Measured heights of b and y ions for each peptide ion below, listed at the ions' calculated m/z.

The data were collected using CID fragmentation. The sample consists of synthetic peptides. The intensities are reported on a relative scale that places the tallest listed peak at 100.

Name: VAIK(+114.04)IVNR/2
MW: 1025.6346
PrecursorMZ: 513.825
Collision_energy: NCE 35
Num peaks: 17
171.113 5 b2+
175.119 5 y1+
284.197 3 b3+
289.162 21 y2+
372.230 10 y5++
388.230 22 y3+
426.769 2 b7++
428.772 100 y6++
464.290 18 y7++
501.314 32 y4+
526.335 9 b4+
639.419 15 b5+
738.487 17 b6+
743.452 29 y5+
852.530 6 b7+
856.536 10 y6+
927.573 1 y7+

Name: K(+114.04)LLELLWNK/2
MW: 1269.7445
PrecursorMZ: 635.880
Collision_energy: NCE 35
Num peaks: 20
261.156 19 y2+
299.682 2 b4++
337.205 1 y5++
356.229 29 b2+
412.766 2 b6++
447.235 47 y3+
469.313 39 b3+
505.805 2 b7++
514.811 1 y8++
560.319 37 y4+
562.827 3 b8++
598.356 22 b4+
673.403 29 y5+
711.440 24 b5+
802.446 47 y6+
824.524 46 b6+
915.530 100 y7+
1010.603 30 b7+
1028.614 8 y8+
1124.646 11 b8+

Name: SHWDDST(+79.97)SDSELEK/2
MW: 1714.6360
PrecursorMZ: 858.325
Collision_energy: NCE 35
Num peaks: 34
276.155 5 y2+
389.239 32 y3+
404.190 4 y7++
411.178 47 b3+
494.697 3 y8++
498.658 8 b8++
518.282 9 y4+
526.204 32 b4+
538.213 2 y9++
556.172 11 b9++
595.727 7 y10++
599.688 10 b10++
605.314 72 y5+
641.231 93 b5+
653.240 1 y11++
664.209 5 b11++
720.341 24 y6+
728.263 19 b6+
746.280 20 y12++
785.272 6 b13++
807.373 96 y7+
814.809 52 y13++
909.277 9 b7+
988.387 7 y8+
996.310 5 b8+
1075.419 36 y9+
1111.336 38 b9+
1190.446 35 y10+
1198.368 6 b10+
1305.473 46 y11+
1327.411 14 b11+
1440.495 6 b12+
1491.552 100 y12+
1569.538 22 b13+

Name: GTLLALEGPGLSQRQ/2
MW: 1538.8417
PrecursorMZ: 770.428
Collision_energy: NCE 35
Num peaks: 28
303.178 4 y2+
385.245 2 b4+
393.217 1 y7++
431.236 7 y3+
456.282 6 b5+
518.268 41 y4+
542.791 2 y10++
569.366 8 b6+
578.309 2 y11++
631.352 6 y5+
634.852 8 y12++
688.374 8 y6+
691.394 5 y13++
697.394 19 b14++
698.408 29 b7+
741.917 3 y14++
755.430 19 b8+
785.426 44 y7+
842.448 100 y8+
852.483 2 b9+
909.504 4 b10+
971.490 35 y9+
1022.588 25 b11+
1084.575 21 y10+
1109.620 6 b12+
1155.612 13 y11+
1237.679 5 b13+
1393.780 3 b14+

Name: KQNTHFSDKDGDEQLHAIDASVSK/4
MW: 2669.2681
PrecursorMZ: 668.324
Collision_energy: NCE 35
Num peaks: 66
234.145 7 y2+
257.161 1 b2+
305.159 1 b5++
333.213 2 y3+
378.693 4 b6++
395.719 1 y8++
420.245 4 y4+
422.209 3 b7++
458.541 2 b12+++
464.248 26 y9++
471.572 5 y13+++
472.251 3 b4+
479.723 13 b8++
490.579 2 y14+++
491.282 31 y5+
501.555 2 b13+++
520.790 5 y10++
528.922 2 y15+++
543.770 14 b9++
544.241 7 b14+++
571.620 15 y16+++
581.936 5 b15+++
584.820 5 y11++
601.283 12 b10++
606.309 19 y6+
609.310 17 b5+
609.962 11 y17+++
627.622 35 b16+++
629.794 3 b11++
638.973 16 y18+++
649.341 29 y12++
651.301 29 b17+++
687.308 32 b12++
687.996 20 y19+++
688.996 10 b18+++
706.854 2 y13++
719.393 30 y7+
727.338 51 b19+++
733.682 11 y20+++
735.365 18 y14++
751.829 15 b13++
756.379 8 b6+
767.365 10 y21+++
780.028 17 b21+++
790.430 48 y8+
792.879 45 y15++
805.379 44 y22+++
813.051 9 b22+++
815.858 7 b14++
842.061 67 b23+++
843.411 80 b7+
848.065 100 y23+++
856.926 21 y16++
872.400 36 b15++
914.440 11 y17++
927.489 20 y9+
940.930 7 b16++
958.438 30 b8+
976.448 3 b17++
1031.490 2 y19++
1032.990 2 b18++
1040.573 4 y10+
1090.504 2 b19++
1126.022 3 b20++
1150.543 1 y21++
1169.538 5 b21++

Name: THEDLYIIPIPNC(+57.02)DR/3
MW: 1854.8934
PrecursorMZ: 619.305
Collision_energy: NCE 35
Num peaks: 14
331.140 10 y5++
436.711 100 b7++
492.750 49 y8++
541.779 13 b9++
564.219 2 y4+
598.322 21 b10++
661.272 36 y5+
759.331 5 b6+
774.356 2 y6+
871.409 79 y7+
872.415 87 b7+
984.493 2 y8+
985.499 40 b8+
1195.636 3 b10+

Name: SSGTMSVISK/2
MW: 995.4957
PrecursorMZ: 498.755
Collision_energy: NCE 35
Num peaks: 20
147.113 6 y1+
175.071 25 b2+
232.093 9 b3+
234.145 17 y2+
333.140 15 b4+
347.229 15 y3+
383.212 4 y7++
411.723 9 y8++
446.297 34 y4+
455.239 15 y9++
464.181 15 b5+
533.329 40 y5+
551.213 2 b6+
650.281 4 b7+
664.370 49 y6+
763.365 11 b8+
765.417 19 y7+
822.439 100 y8+
850.398 17 b9+
909.471 2 y9+

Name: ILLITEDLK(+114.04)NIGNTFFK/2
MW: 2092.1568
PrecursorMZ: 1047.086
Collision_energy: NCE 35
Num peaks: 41
294.181 2 y2+
340.259 9 b3+
441.250 13 y3+
453.344 6 b4+
542.297 16 y4+
554.391 6 b5+
591.817 5 y9++
648.359 2 y10++
656.340 18 y5+
683.434 5 b6+
690.909 1 b11++
705.872 2 y11++
713.362 100 y6+
770.394 4 y12++
776.441 2 b13++
798.461 23 b7+
820.918 14 y13++
826.446 33 y7+
826.965 12 b14++
877.460 19 y14++
900.499 3 b15++
911.545 28 b8+
934.002 32 y15++
940.489 72 y8+
974.033 6 b16++
990.544 65 y16++
1153.683 28 b9+
1182.627 40 y9+
1267.726 10 b10+
1295.711 23 y10+
1380.810 40 b11+
1410.738 34 y11+
1437.831 11 b12+
1539.780 24 y12+
1551.874 7 b13+
1640.828 36 y13+
1652.922 6 b14+
1753.912 5 y14+
1799.990 4 b15+
1866.996 2 y15+
1947.059 4 b16+

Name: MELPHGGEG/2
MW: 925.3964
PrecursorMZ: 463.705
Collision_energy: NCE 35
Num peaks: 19
205.082 24 y2+
228.596 4 y5++
261.090 60 b2+
262.103 8 y3+
277.122 2 y6++
319.125 4 y4+
333.157 8 b6++
361.668 8 b7++
374.174 23 b3+
398.185 16 y8++
426.189 30 b8++
456.184 23 y5+
471.227 1 b4+
553.237 48 y6+
608.286 8 b5+
665.308 2 b6+
666.321 100 y7+
722.329 9 b7+
795.363 26 y8+

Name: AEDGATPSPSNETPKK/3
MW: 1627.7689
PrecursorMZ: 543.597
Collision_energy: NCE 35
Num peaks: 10
201.087 9 b2+
316.114 3 b3+
444.173 2 b5+
450.743 3 y8++
593.309 9 y11++
657.338 17 y13++
714.852 100 y14++
716.394 10 y6+
779.373 1 y15++
900.479 2 y8+

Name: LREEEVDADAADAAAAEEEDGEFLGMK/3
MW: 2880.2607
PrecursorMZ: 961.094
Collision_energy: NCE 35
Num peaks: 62
329.164 2 b5++
335.175 16 y3+
391.199 2 y7++
436.211 1 b7++
448.259 13 y4+
471.730 6 b8++
513.234 7 y9++
528.278 4 b4+
529.243 4 b9++
577.755 6 y10++
595.327 24 y5+
600.281 7 b11++
642.277 5 y11++
657.320 13 b5+
677.795 9 y12++
693.313 15 b13++
713.314 10 y13++
724.370 12 y6+
728.831 22 b14++
748.832 9 y14++
756.389 16 b6+
764.350 22 b15++
781.391 28 y7+
784.351 13 y15++
799.868 20 b16++
841.864 6 y16++
864.390 29 b17++
871.416 23 b7+
877.383 18 y17++
896.418 37 y8+
912.901 24 y18++
928.911 74 b18++
942.453 56 b8+
970.415 2 y19++
993.432 24 b19++
1005.933 4 y20++
1025.461 30 y9+
1050.946 28 b20++
1057.480 11 b9+
1063.447 13 y21++
1079.456 20 b21++
1128.517 11 b10+
1143.978 30 b22++
1154.503 41 y10+
1177.502 20 y23++
1199.554 18 b11+
1217.512 30 b23++
1242.024 7 y24++
1274.054 100 b24++
1283.546 35 y11+
1302.565 15 b25++
1306.545 6 y25++
1314.581 5 b12+
1354.583 27 y12+
1368.085 48 b26++
1384.596 5 y26++
1385.618 6 b13+
1425.620 13 y13+
1456.655 7 b14+
1496.657 4 y14+
1527.692 1 b15+
1567.694 2 y15+

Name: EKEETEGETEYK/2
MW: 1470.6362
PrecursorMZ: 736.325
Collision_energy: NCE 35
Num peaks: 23
258.145 7 b2+
310.176 53 y2+
387.187 15 b3+
439.219 6 y3+
516.230 9 b4+
517.220 2 b9++
540.266 43 y4+
581.741 13 b10++
617.278 5 b5+
663.273 4 b11++
669.309 9 y5+
671.804 47 y11++
726.330 75 y6+
746.320 3 b6+
803.342 3 b7+
855.373 54 y7+
932.384 12 b8+
956.421 87 y8+
1033.432 5 b9+
1085.463 60 y9+
1162.475 36 b10+
1214.506 100 y10+
1325.538 12 b11+

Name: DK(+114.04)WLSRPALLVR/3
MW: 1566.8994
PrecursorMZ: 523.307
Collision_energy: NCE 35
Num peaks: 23
274.187 1 y2+
329.171 2 b4++
334.726 3 y6++
358.172 11 b2+
387.271 3 y3+
412.777 14 y7++
450.738 12 b6++
456.293 39 y8++
499.264 3 b7++
500.355 6 y4+
512.835 41 y9++
534.783 18 b8++
544.251 8 b3+
571.393 3 y5+
591.325 3 b9++
605.875 100 y10++
647.867 1 b10++
657.336 5 b4+
668.445 15 y6+
697.401 2 b11++
726.944 9 y11++
744.367 2 b5+
900.469 1 b6+